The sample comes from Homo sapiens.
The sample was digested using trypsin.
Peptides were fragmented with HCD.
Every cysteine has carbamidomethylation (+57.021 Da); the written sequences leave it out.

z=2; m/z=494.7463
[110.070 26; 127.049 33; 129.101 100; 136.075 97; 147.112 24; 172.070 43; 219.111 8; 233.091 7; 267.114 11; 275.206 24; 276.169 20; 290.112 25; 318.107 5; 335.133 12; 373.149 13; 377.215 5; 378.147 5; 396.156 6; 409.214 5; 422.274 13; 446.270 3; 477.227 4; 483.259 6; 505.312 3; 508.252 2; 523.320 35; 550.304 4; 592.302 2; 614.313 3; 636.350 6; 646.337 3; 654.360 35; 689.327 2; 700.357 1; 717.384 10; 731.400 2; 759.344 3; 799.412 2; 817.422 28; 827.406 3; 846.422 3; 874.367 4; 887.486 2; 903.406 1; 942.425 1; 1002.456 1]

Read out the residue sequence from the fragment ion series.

The precursor m/z of 494.7463 at charge 2+ translates to a neutral mass of 987.478 Da.

Start at 19.018 (water plus a proton) and follow the y series from the C-terminus:
y1 147.112: +128.094 = K
y2 275.206: +128.094 = K
y3 422.274: +147.068 = F
y4 523.320: +101.046 = T
y5 654.360: +131.040 = M
y6 817.422: +163.062 = Y
Whole peptide (MH+) minus the last y ion: 171.06 = tentatively G + N, order unknown

Series: b; read from: N-terminus; start: a proton (1.007):
b2 172.070: +171.063 = tentatively G + N, order unknown
b3 335.133: +163.063 = Y

Partial sequence: [171.063]YMTFKK.

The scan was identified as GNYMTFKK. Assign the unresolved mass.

The gap of 171.063 is GN, calculated 171.064.
Calculated mass 987.485 Da; observed 987.478 Da.

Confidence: 99%
Labelled peaks: 129.101: y1-18 | 136.075: Imm-Y | 172.070: b2 | 523.320: y4 | 654.360: y5 | 817.422: y6 | 147.112: y1 | 275.206: y2 | 276.169: internal FK | 422.274: y3 | 335.133: b3 | 233.091: internal MT | 636.350: y5-18 | 396.156: internal YMT | 378.147: internal YMT-18 | 409.214: y6^2+ | 318.107: b3-17 | 377.215: internal TFK | 505.312: y4-18 | 508.252: internal MTFK | 799.412: y6-18